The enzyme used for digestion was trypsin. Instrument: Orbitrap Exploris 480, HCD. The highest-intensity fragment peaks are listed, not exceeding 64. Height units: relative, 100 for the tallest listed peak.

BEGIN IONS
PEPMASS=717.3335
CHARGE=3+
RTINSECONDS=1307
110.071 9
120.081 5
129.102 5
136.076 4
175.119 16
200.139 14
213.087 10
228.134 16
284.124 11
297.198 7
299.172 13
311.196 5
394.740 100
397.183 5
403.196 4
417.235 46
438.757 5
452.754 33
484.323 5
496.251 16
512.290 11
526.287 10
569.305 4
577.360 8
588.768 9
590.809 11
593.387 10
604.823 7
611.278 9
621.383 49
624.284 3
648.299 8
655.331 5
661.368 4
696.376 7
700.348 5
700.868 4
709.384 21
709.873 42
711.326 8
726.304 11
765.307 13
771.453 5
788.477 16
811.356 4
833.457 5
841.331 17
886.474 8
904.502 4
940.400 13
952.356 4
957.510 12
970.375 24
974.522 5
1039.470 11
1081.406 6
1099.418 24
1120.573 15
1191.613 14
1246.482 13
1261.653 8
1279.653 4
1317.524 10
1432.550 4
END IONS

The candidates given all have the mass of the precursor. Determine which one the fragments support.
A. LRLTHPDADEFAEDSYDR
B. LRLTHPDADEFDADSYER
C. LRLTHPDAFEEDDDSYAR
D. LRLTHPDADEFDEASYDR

C - LRLTHPDAFEEDDDSYAR. Matches among the b and y ions: 12 for A, 12 for B, 21 for C and 13 for D.

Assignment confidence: confident
Peak assignments: 110.071 -> imm H | 120.081 -> imm F | 136.076 -> imm Y | 175.119 -> y1 | 213.087 -> internal-PD | 284.124 -> internal-PDA | 311.196 -> b5++ | 417.235 -> b7++ | 452.754 -> b8++ | 484.323 -> b4 | 496.251 -> y4 | 526.287 -> b9++ | 590.809 -> b10++ | 593.387 -> a5 | 611.278 -> y5 | 621.383 -> b5 | 655.331 -> b11++ | 711.326 -> precursor-H2O+++ | 726.304 -> y6 | 765.307 -> y13++ | 833.457 -> b7 | 841.331 -> y7 | 904.502 -> b8 | 952.356 -> y8-H2O | 970.375 -> y8 | 1081.406 -> y9-H2O | 1099.418 -> y9 | 1246.482 -> y10 | 1317.524 -> y11 | 1432.550 -> y12